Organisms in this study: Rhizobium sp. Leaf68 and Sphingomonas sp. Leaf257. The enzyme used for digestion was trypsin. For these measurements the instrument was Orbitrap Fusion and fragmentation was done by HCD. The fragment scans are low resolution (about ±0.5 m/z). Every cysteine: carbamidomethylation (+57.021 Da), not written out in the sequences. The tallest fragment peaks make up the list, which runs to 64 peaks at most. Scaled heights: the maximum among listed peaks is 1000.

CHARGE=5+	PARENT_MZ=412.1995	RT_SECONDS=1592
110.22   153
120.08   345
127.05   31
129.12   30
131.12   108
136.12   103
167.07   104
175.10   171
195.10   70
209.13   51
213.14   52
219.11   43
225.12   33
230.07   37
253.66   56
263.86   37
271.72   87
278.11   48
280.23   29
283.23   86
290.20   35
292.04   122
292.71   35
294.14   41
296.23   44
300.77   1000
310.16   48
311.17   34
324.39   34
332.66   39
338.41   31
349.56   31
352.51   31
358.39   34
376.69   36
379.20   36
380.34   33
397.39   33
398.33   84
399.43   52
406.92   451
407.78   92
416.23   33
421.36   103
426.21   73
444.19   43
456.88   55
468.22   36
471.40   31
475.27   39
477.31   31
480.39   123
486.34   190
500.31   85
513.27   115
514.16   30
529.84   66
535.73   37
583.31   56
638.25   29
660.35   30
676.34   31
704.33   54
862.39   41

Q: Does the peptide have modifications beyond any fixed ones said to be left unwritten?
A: Nope.

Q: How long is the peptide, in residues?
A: 19 residues long.

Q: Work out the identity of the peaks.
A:
  175.10 y1
  290.20 y2
  300.77 y5 2+
  406.92 y7 2+
  480.39 y8 2+
  529.84 y9 2+
  296.23 b3
  468.22 b5
  862.39 b9
  500.31 b10 2+
  131.12 a2
  110.22 immonium H
  120.08 immonium F

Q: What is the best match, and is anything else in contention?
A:
1. SAHGDSHLGHVFPDGPRDR	confident, 99%

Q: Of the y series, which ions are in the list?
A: y1, y2, y5, y7, y8 and y9.

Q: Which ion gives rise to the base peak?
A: The m/z 300.77 peak is y5 2+, meaning the last 5 residues (GPRDR), charge 2+.